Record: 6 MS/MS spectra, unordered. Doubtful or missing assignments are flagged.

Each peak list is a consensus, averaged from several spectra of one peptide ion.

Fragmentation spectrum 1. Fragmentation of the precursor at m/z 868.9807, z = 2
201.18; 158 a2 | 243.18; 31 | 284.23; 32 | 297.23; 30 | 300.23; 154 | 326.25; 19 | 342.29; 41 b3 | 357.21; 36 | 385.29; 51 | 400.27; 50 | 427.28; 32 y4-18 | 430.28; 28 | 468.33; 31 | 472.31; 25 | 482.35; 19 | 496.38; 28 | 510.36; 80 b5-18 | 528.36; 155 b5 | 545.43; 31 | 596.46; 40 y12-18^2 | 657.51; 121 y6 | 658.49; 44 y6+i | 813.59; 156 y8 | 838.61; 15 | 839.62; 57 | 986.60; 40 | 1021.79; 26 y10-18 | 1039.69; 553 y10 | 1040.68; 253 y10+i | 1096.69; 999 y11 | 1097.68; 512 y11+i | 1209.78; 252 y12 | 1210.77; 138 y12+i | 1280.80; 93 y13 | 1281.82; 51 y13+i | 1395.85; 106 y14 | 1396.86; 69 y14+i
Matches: {"EVIDALGPEGVLVNVGR": "high"}
Share of listed intensity explained: 85%

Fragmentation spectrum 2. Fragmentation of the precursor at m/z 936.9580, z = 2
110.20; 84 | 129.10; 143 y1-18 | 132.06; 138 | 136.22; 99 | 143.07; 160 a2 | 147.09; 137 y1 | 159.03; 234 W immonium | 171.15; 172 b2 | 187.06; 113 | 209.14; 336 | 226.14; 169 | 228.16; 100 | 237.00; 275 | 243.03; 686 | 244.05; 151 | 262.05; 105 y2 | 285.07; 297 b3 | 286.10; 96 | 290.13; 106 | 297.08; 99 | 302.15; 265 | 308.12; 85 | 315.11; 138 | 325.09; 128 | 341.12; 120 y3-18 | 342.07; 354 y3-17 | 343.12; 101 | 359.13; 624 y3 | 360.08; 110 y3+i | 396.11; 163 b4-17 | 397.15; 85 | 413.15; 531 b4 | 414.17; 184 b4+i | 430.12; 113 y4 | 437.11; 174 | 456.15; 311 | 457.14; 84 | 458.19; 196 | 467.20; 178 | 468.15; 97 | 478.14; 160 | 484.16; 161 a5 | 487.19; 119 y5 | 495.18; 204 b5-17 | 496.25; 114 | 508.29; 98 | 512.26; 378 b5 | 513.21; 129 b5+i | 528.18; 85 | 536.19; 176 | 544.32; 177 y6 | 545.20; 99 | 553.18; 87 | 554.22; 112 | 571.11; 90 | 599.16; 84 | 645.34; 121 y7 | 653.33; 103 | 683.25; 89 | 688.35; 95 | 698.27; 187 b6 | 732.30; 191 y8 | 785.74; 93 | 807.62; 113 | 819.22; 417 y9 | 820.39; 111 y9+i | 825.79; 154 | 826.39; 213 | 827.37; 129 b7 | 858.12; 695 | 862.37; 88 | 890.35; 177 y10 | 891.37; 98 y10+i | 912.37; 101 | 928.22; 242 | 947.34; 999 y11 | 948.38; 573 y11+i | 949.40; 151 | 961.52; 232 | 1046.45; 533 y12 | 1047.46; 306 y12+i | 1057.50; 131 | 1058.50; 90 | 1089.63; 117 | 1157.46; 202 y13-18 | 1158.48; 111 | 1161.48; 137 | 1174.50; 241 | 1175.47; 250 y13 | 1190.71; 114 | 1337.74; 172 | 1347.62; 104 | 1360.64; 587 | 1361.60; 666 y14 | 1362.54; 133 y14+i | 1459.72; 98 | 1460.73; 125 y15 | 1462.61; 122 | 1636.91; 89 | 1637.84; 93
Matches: {"AVNQVWQ[Deamidated]VGASSTGGAPDK": "low", "AVN[Deamidated]QVWQVGASSTGGAPDK": "very low", "AVNQ[Deamidated]VWQVGASSTGGAPDK": "very low"}

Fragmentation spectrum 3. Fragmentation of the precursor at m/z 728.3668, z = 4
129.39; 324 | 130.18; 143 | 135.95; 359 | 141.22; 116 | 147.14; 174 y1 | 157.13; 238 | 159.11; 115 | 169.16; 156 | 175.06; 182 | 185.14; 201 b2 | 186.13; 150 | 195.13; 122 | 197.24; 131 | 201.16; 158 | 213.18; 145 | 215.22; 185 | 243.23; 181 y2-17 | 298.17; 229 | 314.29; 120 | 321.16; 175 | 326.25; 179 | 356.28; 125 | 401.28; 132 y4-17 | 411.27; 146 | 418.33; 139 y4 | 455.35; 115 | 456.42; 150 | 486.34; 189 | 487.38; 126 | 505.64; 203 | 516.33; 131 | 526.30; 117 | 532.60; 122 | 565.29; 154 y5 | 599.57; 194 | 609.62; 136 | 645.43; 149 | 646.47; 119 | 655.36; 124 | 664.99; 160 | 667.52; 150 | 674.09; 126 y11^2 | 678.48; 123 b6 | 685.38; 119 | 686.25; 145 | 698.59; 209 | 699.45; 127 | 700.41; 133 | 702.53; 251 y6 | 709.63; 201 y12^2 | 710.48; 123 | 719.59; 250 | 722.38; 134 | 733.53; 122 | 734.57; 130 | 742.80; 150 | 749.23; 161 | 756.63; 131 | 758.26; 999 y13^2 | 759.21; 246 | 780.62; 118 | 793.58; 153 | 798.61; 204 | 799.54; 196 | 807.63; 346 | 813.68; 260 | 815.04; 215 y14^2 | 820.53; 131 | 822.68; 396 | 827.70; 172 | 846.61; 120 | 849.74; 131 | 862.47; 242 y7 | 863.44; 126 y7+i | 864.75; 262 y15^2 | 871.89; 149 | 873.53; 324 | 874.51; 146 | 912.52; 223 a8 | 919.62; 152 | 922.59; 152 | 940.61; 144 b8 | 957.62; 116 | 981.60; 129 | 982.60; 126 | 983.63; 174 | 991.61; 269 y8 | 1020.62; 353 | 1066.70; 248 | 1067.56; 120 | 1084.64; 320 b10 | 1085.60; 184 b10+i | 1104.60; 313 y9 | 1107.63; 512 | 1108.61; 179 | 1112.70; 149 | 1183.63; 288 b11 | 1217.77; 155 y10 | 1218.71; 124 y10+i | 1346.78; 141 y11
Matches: {"AIQVHEDFSGVVNPAELLEC[Carbamidomethyl]HFTGLK": "very high"}
Share of listed intensity explained: 30%

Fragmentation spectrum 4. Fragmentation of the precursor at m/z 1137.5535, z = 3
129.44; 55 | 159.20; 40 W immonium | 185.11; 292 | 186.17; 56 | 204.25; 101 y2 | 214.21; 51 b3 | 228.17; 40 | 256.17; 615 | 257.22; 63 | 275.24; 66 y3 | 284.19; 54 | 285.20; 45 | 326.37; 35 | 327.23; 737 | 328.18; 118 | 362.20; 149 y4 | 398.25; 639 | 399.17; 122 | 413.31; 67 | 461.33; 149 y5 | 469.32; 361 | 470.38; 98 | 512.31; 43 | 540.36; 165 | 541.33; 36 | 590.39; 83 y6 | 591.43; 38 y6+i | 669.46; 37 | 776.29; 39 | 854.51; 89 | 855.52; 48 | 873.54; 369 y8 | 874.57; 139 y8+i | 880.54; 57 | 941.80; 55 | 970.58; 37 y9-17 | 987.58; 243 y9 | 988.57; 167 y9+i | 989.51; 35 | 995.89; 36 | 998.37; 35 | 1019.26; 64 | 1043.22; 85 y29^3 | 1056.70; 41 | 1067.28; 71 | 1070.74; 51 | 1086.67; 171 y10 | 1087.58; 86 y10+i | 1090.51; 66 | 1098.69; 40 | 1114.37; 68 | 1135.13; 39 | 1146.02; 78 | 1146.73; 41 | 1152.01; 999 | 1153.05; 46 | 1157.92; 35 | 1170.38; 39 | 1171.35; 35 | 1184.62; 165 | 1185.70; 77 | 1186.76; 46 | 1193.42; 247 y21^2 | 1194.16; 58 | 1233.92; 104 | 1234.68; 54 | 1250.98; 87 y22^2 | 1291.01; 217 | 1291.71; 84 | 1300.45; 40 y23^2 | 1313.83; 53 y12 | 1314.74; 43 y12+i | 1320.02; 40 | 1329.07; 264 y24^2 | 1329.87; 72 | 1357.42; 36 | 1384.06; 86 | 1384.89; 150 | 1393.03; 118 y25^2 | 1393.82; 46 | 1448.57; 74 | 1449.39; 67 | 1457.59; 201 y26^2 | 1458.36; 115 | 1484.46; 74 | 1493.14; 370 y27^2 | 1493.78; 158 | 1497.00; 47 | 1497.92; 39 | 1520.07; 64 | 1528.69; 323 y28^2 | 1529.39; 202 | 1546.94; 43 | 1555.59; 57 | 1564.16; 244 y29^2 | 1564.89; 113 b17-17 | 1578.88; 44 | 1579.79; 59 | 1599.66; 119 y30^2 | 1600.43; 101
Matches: {"AAAAAAAEQGVDAARKEEEEEQVVNPWEVSAGK": "very high"}
Share of listed intensity explained: 34%

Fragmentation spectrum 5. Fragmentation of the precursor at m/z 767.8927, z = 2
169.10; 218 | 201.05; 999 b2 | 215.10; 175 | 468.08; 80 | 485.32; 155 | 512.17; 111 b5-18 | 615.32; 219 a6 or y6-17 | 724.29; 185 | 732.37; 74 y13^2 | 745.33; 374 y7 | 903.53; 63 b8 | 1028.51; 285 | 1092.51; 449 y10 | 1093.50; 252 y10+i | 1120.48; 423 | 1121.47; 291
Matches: {"AEELSLM[Oxidation]LQATQGK": "high"}
Share of listed intensity explained: 58%

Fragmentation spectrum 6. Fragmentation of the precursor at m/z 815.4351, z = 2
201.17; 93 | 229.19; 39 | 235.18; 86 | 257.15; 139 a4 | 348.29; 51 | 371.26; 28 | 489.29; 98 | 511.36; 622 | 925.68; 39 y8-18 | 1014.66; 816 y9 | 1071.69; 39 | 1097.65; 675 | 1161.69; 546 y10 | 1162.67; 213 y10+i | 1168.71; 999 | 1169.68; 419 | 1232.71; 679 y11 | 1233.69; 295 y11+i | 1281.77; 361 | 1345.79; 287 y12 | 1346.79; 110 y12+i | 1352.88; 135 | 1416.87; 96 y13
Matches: {"AAAALAM[Oxidation]AEQVVAELR": "high"}
Share of listed intensity explained: 47%

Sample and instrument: The sample was obtained from Zea mays. Fragment ions were generated by HCD. Fragment m/z values are accurate only to about 0.5.